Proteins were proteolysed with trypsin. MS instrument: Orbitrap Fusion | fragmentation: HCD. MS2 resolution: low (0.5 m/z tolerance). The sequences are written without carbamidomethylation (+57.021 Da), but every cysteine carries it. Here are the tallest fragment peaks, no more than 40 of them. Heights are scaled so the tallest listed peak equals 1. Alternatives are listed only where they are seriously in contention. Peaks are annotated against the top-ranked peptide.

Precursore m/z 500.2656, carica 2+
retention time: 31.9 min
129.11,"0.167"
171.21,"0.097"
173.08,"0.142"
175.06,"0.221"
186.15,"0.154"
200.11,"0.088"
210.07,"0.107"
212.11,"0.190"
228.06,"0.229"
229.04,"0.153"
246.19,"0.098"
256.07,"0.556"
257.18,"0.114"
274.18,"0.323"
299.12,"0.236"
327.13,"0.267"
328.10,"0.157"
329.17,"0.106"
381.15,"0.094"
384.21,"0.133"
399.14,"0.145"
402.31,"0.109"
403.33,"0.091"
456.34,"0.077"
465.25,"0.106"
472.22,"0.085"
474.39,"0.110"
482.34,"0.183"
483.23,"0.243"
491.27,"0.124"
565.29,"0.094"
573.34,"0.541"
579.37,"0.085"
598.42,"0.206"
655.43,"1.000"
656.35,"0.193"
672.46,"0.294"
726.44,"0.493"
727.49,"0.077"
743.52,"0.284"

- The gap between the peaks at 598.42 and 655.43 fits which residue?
  Subtraction gives 57.01, which matches the residue mass of glycine (G) (57.02).

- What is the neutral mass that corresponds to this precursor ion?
  From (m/z − 1.00728) × 2 we get 998.517 Da.

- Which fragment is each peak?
  655.43 (y6) | 256.07 (b3-H2O) | 726.44 (y7) | 274.18 (b3) | 327.13 (b4-H2O) | 483.23 (b6-H2O) | 175.06 (y1) | 598.42 (y5) | 656.35 (y6 iso1) | 482.34 (y4-NH3) | 173.08 (b2) | 384.21 (b5-H2O or y3-H2O) | 491.27 (p-H2O 2+) | 402.31 (y3) | 246.19 (a3) | 727.49 (y7 iso1)

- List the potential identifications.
  DGTAGVPLNR (99%)

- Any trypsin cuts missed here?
  Zero.

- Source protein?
  3,4-dihydroxy-2-butanone 4-phosphate synthase (ribAB, A0A2N9APT2), residues 310 to 319 (not unique: other genes encoding it, 1).